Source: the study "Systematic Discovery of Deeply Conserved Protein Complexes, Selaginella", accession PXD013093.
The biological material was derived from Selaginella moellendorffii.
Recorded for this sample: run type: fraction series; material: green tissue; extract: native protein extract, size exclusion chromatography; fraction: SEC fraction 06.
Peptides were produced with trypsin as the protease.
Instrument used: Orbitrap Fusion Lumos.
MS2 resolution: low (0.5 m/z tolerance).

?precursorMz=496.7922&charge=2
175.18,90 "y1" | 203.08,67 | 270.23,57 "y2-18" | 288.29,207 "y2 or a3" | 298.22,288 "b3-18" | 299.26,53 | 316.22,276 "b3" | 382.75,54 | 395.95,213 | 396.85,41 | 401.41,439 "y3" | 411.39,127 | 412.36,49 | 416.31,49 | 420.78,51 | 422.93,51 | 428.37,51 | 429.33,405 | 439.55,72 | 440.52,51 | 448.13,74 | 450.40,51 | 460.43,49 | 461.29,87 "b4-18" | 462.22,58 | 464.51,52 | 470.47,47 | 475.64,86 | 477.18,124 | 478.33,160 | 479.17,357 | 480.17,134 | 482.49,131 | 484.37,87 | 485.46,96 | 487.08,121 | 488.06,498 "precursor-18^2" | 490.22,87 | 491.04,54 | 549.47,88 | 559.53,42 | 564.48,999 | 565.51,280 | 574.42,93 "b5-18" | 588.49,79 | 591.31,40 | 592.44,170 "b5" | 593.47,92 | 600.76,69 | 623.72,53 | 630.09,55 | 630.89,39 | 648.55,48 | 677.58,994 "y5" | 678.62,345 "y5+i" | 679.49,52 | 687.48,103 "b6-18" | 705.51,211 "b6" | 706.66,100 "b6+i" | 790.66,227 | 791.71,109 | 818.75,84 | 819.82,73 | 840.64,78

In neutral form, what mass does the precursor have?
Applying (m/z − 1.00728) × 2 yields 991.570 Da.

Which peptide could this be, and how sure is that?
VSEYILIR - 98%

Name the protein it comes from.
Nucleolar protein 6 (SELMODRAFT_443763, D8S471), residues 514 to 521; number of other genes with the same peptide: 1.

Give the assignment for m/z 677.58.
The signal at m/z 677.58 is annotated y5: the last 5 residues (YILIR), charge 1+.

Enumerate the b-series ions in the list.
b3, b5 and b6.

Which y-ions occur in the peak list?
y1, y3 and y5.